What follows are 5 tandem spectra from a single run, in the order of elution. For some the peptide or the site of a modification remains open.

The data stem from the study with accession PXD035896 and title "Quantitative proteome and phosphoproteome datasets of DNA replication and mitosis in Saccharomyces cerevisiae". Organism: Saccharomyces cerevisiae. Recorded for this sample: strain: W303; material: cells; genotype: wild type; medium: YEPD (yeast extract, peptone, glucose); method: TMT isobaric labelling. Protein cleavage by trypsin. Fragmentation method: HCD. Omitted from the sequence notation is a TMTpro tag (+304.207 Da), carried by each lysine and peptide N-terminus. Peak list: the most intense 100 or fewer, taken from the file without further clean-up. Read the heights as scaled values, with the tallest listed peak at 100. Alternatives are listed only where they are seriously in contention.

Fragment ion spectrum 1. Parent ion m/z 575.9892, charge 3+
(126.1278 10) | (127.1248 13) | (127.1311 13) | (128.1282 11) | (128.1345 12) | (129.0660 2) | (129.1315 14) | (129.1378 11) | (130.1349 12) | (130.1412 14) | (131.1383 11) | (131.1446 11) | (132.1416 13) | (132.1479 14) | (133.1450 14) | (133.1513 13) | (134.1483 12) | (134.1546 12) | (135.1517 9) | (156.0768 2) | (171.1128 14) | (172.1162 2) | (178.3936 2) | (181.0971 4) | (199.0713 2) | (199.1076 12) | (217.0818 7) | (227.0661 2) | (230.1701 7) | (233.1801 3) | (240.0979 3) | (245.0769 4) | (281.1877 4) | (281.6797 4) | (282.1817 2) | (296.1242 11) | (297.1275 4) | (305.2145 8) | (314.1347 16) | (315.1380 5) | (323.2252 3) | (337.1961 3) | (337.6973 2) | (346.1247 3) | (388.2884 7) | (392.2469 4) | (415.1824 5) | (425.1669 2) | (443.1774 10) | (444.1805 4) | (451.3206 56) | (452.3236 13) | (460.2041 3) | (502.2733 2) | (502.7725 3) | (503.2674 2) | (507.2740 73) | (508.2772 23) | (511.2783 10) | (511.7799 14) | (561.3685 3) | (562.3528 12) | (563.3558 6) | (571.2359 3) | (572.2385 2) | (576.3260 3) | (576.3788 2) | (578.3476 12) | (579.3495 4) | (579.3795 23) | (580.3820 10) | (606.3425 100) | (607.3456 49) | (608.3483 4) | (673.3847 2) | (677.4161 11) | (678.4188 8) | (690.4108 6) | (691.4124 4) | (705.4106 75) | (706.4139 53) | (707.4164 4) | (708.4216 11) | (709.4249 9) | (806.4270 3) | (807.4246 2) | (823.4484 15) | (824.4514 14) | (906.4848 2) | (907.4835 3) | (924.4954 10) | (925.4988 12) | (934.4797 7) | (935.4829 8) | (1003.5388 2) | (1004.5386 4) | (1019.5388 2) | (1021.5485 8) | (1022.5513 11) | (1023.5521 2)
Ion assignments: no assignments
Top candidate: no confident match

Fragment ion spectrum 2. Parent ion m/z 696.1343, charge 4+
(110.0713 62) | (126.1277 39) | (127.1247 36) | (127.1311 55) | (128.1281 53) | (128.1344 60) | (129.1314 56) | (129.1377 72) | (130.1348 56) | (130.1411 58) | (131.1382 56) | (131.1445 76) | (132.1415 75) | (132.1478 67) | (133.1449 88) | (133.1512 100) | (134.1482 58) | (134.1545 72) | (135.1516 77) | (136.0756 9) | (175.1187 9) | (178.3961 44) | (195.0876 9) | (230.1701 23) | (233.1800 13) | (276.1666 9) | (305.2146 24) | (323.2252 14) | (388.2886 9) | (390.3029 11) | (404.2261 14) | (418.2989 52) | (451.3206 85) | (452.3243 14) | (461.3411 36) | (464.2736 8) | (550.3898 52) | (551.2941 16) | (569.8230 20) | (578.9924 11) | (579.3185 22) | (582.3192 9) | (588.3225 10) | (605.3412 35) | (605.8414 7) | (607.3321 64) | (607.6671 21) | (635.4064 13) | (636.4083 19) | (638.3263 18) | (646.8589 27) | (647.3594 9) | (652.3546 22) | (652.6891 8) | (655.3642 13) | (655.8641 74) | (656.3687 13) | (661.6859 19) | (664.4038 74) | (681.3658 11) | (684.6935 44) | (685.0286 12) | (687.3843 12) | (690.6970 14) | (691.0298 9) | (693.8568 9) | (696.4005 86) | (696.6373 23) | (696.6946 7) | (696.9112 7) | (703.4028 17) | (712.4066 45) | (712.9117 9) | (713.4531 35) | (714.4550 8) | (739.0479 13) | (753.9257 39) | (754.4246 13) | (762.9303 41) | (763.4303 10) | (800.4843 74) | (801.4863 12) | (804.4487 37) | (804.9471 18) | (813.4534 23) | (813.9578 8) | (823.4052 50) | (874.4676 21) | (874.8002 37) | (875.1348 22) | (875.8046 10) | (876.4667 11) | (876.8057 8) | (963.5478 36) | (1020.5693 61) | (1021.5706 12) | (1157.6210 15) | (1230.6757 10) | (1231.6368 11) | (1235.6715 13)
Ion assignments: no assignments
Top candidate: unknown

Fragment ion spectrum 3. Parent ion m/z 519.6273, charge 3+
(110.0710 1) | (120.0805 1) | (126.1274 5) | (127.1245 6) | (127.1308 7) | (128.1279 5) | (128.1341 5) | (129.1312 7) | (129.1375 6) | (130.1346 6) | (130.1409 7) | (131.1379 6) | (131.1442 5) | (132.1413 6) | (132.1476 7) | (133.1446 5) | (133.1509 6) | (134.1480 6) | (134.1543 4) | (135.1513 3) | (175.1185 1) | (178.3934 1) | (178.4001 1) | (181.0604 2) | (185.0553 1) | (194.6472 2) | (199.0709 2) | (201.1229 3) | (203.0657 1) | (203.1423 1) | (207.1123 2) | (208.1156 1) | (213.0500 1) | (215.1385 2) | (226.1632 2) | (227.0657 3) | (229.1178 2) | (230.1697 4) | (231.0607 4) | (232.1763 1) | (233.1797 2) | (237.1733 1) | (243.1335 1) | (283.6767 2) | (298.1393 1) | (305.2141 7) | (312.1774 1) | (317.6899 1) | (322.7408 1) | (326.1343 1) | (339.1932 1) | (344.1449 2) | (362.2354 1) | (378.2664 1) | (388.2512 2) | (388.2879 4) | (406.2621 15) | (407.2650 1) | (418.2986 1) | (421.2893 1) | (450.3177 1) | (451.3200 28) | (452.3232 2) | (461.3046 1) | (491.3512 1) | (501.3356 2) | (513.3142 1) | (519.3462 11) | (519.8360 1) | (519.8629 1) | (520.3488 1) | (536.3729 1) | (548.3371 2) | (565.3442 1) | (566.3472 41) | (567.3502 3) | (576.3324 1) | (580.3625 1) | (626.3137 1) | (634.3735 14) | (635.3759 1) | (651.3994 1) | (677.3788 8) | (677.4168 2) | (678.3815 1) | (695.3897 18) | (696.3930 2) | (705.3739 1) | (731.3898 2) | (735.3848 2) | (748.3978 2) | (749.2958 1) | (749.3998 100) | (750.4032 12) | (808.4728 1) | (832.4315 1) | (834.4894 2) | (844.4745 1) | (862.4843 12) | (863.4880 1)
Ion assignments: 451.3200 -> y1, 226.1632 -> y1^2, 566.3472 -> y2, 283.6767 -> y2^2, 695.3897 -> y3, 808.4728 -> y4, 749.3998 -> b4, 862.4843 -> b5, 548.3371 -> y2-H2O, 677.3788 -> y3-H2O, 339.1932 -> y3-H2O^2, 731.3898 -> b4-H2O, 844.4745 -> b5-H2O, 406.2621 -> a1, 834.4894 -> a5, 215.1385 -> int EL-CO, 243.1335 -> int EL, 305.2141 -> cleaved tag, 126.1274 -> reporter, 127.1245 -> reporter, 127.1308 -> reporter, 128.1279 -> reporter, 128.1341 -> reporter, 129.1312 -> reporter, 129.1375 -> reporter, 130.1346 -> reporter, 130.1409 -> reporter, 131.1379 -> reporter, 131.1442 -> reporter, 132.1413 -> reporter, 132.1476 -> reporter, 133.1446 -> reporter, 133.1509 -> reporter, 134.1480 -> reporter, 134.1543 -> reporter, 135.1513 -> reporter, 407.2650 -> a1 13C, 452.3232 -> y1 13C, 567.3502 -> y2 13C, 678.3815 -> y3-H2O 13C, 696.3930 -> y3 13C, 750.4032 -> b4 13C, 863.4880 -> b5 13C
Top candidate: EVSELEDK
Estimated confidence: leaning, 75%

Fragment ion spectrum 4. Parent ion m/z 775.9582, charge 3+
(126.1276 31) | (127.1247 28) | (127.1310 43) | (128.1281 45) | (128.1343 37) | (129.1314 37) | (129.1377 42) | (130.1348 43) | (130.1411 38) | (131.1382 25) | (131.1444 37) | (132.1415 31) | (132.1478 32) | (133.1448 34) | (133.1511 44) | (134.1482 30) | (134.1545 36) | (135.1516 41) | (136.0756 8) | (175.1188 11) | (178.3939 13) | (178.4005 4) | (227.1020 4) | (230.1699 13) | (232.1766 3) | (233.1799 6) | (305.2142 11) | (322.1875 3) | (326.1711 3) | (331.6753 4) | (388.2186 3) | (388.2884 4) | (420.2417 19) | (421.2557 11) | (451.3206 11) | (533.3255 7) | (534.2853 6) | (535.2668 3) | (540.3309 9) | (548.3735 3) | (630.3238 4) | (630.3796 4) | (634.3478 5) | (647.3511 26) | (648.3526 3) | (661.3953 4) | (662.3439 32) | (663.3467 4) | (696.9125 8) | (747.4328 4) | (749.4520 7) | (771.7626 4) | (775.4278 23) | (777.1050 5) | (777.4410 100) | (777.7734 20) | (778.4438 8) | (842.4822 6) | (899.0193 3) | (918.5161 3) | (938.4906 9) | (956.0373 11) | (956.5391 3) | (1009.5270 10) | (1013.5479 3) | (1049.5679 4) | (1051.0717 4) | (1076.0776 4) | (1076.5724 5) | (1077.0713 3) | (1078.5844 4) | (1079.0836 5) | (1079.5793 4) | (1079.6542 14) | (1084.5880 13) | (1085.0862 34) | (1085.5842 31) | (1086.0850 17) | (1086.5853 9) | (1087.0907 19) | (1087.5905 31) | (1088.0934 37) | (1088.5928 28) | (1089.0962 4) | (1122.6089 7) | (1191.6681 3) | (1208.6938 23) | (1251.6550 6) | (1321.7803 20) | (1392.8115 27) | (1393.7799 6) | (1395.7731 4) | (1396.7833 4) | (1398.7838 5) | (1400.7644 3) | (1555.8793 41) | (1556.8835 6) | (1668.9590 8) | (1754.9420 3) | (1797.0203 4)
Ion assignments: no assignments
Top candidate: none found

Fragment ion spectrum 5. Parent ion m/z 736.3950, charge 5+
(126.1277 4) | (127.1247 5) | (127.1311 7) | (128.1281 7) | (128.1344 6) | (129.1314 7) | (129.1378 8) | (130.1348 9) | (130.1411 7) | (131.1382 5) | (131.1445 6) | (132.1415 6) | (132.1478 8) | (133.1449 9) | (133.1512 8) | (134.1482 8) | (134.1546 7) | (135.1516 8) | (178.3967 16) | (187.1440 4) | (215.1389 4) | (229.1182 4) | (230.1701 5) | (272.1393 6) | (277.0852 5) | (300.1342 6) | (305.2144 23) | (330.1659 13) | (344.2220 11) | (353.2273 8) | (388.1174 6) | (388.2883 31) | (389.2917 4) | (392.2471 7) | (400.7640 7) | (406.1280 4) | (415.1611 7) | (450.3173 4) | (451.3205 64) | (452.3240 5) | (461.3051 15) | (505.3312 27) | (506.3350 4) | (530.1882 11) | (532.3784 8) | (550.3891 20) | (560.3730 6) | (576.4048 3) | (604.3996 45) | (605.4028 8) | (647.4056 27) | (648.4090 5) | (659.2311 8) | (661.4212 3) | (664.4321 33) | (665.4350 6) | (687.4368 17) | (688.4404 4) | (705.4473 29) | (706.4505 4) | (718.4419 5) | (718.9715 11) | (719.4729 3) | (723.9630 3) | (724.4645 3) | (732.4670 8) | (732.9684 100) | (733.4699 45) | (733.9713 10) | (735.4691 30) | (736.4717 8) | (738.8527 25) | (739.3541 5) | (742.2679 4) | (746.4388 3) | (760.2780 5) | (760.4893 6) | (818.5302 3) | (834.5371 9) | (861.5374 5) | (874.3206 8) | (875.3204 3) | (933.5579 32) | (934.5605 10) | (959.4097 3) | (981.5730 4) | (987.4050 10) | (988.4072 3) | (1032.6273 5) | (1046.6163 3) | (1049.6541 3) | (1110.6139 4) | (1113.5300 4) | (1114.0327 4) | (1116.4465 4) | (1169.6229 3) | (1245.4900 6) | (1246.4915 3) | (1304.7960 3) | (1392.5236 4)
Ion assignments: no assignments
Top candidate: no peptide assigned